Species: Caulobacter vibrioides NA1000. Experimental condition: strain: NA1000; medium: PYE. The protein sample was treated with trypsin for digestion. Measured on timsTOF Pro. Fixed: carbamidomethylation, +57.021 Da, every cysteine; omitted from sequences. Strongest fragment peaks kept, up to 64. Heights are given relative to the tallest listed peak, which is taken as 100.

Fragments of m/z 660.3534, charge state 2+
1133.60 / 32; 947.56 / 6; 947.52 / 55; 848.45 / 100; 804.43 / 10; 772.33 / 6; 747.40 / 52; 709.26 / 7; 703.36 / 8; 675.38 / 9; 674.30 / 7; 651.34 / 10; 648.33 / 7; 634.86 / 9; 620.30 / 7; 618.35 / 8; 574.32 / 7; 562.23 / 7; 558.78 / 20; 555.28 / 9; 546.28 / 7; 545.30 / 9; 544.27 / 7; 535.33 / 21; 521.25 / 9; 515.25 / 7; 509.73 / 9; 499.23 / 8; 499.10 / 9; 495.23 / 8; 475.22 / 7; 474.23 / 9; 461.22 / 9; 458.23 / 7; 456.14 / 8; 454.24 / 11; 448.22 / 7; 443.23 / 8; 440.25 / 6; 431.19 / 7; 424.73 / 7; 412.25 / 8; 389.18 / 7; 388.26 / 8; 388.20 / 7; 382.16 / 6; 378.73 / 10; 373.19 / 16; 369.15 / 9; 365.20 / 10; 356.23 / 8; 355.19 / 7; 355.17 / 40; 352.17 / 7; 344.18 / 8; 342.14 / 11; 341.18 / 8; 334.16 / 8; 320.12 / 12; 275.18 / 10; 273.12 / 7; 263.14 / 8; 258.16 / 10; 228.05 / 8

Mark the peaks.
y3 (275.18), y4 (388.26), y5 (535.33), y7 (747.40), y8 (848.45), y8^2 (424.73), y9 (947.52), y10 (1133.60), b3 (373.19), y7-H2O^2 (365.20), y10-NH3^2 (558.78), b3-H2O (355.17), b4-H2O (454.24), b5-H2O (555.28), precursor-H2O^2 (651.34), int(SWVT) (474.23)

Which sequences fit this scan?
#1 VSWVTPDFLAGK [99%]

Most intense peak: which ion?
It is y8 at m/z 848.45: the last 8 residues (TPDFLAGK), charge 1+.